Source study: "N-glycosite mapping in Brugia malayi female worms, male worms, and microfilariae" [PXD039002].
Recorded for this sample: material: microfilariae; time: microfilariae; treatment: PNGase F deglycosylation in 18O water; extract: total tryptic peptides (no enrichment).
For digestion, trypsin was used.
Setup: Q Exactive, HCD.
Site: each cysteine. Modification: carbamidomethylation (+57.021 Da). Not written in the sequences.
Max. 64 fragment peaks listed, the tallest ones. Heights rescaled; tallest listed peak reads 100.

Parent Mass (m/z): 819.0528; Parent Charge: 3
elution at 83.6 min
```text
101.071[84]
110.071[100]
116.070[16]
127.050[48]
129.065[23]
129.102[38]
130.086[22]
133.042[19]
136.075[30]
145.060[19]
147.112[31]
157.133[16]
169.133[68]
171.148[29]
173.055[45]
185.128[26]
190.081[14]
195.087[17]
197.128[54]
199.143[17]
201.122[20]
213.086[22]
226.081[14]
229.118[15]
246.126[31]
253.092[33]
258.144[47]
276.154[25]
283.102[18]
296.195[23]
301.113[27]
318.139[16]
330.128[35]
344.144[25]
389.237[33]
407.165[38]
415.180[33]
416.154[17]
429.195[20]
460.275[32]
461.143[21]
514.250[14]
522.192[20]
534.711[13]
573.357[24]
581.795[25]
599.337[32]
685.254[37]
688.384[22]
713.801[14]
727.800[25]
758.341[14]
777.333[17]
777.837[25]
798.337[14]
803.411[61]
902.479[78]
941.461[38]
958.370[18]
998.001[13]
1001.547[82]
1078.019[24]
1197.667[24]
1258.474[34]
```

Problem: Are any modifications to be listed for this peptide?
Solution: No, there is none to report.

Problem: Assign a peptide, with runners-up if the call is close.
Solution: GDQCIYDHGPDPVVVDDIALEK
Reliability: 99%

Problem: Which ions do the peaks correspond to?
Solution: y1 147.11; y2 276.15; y3 389.24; y4 460.28; y5 573.36; y6 688.38; y7 803.41; y8 902.48; y9 1001.55; y11 1197.67; y11^2 599.34; y17^2 941.46; y18^2 998.00; y19^2 1078.02; b2 173.06; b3 301.11; b4 461.14; b11 1258.47; b13^2 727.80; b14^2 777.33; y1-H2O 129.10; y1-NH3 130.09; y2-H2O 258.14; b3-H2O 283.10; a2 145.06; int. IA-CO 157.13; int. PV-CO 169.13; int. VV-CO 171.15; int. IA 185.13; int. HG 195.09; int. PV 197.13; int. VV 199.14; int. DI-CO 201.12; int. PD 213.09; int. DI 229.12; int. DH 253.09; int. PVV 296.20; int. VDD 330.13; int. DDI 344.14; int. DHGP 407.17; int. DDIA 415.18; int. YDH 416.15; int. VVDD 429.20; immonium Q 101.07; immonium H 110.07; immonium C(cam) 133.04; immonium Y 136.08; b14^2 iso1 777.84

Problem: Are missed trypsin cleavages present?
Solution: None.